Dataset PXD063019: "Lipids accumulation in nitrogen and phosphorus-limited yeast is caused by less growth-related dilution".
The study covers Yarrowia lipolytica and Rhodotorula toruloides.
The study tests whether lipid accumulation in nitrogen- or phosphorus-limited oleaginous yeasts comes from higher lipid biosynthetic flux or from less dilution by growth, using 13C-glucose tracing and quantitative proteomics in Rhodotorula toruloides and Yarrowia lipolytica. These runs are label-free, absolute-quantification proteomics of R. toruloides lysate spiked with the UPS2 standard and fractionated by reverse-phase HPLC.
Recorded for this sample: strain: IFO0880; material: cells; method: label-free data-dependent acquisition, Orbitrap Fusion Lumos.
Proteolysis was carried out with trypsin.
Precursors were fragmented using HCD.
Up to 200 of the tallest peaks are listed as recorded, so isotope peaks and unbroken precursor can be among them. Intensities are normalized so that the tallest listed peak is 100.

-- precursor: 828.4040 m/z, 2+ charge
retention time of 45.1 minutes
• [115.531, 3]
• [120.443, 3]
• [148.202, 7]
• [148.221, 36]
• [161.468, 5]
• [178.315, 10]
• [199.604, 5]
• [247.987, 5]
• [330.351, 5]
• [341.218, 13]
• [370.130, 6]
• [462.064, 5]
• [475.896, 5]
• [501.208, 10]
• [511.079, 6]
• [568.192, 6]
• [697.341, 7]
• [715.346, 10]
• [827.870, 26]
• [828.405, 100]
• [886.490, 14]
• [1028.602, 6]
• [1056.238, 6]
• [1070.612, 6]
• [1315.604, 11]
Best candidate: (-17.03)-QEESEAINFRQPPK [high, 90%]
Error: -1.0 ppm
Annotation: 341.218 -> y(3), 370.130 -> b(3), 568.192 -> b(5)-H2O, 828.405 -> p²⁺, 886.490 -> y(7), 1070.612 -> y(9), 1315.604 -> b(11)